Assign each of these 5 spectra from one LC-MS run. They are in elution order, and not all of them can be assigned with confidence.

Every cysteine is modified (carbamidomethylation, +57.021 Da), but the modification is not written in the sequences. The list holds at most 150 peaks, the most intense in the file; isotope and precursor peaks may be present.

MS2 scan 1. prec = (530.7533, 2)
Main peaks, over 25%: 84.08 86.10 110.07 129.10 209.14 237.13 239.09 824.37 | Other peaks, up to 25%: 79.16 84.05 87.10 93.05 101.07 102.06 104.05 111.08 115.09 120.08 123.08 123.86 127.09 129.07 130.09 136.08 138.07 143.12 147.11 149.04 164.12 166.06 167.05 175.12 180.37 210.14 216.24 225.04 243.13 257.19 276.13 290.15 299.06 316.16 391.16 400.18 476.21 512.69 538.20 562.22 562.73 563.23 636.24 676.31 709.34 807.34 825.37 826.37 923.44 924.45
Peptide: HVDFQCVR
Conf.: 70%
Alternative assignments: another sequence or form, probability 30%
Fragment assignments:
84.05	imm. Q-NH3
101.07	imm. Q
110.07	imm. H
111.08	imm. H isotope
120.08	imm. F
175.12	y1
209.14	a2
210.14	a2 isotope
237.13	b2
276.13	internal-FQ
391.16	internal-DFQ
709.34	y5
807.34	y6-NH3
824.37	y6
825.37	y6 isotope
826.37	y6 2nd isotope
923.44	y7
924.45	y7 isotope

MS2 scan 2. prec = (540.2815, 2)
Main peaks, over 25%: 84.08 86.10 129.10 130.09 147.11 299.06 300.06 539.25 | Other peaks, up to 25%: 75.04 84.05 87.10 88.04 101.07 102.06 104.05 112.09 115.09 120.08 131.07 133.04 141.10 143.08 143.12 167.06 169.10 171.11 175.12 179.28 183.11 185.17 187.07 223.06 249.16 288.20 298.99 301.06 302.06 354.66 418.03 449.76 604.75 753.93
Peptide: unknown

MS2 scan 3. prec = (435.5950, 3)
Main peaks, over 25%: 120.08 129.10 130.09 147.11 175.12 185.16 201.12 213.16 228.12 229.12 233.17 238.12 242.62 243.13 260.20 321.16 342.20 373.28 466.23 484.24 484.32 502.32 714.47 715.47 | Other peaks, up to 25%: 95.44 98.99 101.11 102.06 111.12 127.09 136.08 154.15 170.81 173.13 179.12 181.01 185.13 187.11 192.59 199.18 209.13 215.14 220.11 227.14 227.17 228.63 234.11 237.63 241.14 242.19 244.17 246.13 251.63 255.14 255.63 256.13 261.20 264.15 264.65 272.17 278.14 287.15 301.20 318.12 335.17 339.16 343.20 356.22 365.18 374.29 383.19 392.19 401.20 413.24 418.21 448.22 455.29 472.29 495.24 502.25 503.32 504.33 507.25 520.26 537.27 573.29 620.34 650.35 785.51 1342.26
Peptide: no reliable match

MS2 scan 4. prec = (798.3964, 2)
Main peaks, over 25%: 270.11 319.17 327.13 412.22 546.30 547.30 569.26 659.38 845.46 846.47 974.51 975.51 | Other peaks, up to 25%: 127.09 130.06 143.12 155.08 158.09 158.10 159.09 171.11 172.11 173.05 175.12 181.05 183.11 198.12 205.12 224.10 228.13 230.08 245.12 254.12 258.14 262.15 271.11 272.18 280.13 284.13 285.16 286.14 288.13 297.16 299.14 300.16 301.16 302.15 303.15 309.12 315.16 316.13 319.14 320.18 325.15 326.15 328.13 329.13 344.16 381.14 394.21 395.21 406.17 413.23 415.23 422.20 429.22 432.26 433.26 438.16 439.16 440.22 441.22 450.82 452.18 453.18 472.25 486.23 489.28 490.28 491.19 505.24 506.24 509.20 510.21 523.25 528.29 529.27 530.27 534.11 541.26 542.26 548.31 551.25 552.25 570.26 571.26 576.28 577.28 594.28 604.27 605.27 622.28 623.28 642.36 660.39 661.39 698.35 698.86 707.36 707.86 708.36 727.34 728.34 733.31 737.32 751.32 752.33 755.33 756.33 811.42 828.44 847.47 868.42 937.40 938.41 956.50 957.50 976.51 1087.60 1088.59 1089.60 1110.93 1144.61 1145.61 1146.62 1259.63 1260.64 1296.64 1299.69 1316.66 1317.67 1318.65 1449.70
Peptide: not identified

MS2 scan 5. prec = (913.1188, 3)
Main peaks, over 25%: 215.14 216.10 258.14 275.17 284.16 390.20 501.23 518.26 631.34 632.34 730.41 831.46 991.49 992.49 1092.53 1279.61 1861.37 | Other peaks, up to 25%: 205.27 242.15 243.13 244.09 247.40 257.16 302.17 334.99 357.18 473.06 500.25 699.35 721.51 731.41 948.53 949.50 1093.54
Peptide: no confident match

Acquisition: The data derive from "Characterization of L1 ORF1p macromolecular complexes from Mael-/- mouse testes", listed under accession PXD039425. The sample was taken from Mus musculus. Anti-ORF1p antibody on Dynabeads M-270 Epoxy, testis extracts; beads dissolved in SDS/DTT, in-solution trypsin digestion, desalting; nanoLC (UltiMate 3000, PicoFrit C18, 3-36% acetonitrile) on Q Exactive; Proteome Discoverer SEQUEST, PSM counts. Conditions of this sample: strain: C57BL/6; material: testis extract; genotype: Mael knockout; time: 3 months of age; treatment: anti-ORF1p immunoprecipitation; rnase treatment: none. Protein cleavage by trypsin. Spectra were recorded on Q Exactive using HCD fragmentation.